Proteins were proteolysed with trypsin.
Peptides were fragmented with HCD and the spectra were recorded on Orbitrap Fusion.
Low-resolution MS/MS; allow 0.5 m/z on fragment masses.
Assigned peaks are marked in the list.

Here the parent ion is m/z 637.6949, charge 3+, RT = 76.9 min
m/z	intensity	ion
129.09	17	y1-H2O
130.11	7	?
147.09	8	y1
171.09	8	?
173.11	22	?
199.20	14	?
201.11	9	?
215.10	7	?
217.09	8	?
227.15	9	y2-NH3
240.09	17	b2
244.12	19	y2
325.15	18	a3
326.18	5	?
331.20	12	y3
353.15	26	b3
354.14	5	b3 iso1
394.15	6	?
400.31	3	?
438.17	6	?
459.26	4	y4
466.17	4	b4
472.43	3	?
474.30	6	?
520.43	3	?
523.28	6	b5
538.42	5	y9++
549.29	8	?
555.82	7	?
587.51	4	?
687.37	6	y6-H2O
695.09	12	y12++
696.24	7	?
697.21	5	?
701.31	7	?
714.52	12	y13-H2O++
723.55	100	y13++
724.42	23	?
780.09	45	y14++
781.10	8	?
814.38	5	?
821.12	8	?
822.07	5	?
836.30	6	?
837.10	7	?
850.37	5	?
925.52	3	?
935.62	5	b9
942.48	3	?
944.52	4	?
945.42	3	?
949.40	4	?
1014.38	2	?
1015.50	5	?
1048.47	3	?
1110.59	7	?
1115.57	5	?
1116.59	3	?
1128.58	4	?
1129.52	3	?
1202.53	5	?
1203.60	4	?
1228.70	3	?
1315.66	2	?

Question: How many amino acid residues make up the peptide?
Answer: The peptide has 17 residues.

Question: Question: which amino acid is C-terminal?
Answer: The residue is lysine (K).

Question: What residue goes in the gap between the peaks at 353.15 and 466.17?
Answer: Here the gap is 113.02, a match for leucine or isoleucine (L/I) with its residue mass of 113.08.

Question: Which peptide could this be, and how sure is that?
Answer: [Gln->pyro-Glu]-QQIIGLAEVRDVFKSPK - very high, 99%

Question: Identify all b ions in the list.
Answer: b2, b3, b4, b5 and b9.

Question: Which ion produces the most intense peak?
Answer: m/z 723.55 = y13++; the last 13 residues (GLAEVRDVFKSPK), charge 2+.